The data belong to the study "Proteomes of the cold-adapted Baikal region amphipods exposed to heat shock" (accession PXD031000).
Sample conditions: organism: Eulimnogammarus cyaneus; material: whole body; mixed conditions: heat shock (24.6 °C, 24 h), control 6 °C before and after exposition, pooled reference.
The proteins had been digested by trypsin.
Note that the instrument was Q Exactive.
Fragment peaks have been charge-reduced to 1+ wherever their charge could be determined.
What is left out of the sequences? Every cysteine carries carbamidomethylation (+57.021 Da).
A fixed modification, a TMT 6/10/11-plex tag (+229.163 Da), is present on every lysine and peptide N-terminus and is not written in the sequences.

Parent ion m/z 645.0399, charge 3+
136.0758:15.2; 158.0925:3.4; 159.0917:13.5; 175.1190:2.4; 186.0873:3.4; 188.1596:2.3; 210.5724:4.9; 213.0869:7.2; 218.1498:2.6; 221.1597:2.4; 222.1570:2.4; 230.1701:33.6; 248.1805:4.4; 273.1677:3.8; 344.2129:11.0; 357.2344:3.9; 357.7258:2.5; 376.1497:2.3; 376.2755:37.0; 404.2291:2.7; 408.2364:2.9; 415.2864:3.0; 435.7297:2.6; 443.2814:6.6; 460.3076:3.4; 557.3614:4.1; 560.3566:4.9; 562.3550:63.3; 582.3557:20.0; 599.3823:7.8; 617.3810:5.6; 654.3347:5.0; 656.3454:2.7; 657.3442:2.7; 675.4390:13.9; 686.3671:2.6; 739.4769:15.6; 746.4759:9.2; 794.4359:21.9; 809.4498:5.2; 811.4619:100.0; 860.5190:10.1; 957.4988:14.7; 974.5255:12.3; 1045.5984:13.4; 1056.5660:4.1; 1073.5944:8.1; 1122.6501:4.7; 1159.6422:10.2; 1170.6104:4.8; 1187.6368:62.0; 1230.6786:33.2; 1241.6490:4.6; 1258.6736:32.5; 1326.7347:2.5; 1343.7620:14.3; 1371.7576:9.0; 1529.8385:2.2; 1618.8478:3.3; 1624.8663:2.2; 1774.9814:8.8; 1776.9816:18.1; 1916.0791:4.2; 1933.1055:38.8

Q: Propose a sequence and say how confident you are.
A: NVRPDYVNAIWK, confident, 99%

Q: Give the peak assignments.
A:
mz,ion
136.0758,imm Y
158.0925,internal NA-CO
159.0917,imm W
186.0873,internal NA
213.0869,internal PD
230.1701,tag ion
273.1677,y2-NH3++
344.2129,b1
376.1497,internal PDY
376.2755,y1
415.2864,a2
443.2814,b2
562.3550,y2
582.3557,b3-NH3
599.3823,b3
675.4390,y3
746.4759,y4
794.4359,b5-NH3
811.4619,b5
860.5190,y5
957.4988,b6-NH3
974.5255,b6
1045.5984,a7
1056.5660,b7-NH3
1073.5944,b7
1122.6501,y7
1159.6422,a8
1170.6104,b8-NH3
1187.6368,b8
1230.6786,a9
1241.6490,b9-NH3
1258.6736,b9
1343.7620,a10
1371.7576,b10
1933.1055,prec

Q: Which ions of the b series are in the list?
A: b1, b2, b3, b5, b6, b7, b8, b9 and b10.

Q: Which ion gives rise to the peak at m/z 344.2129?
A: The ion observed at m/z 344.2129 is b1. It represents the first residue (N), charge 1+.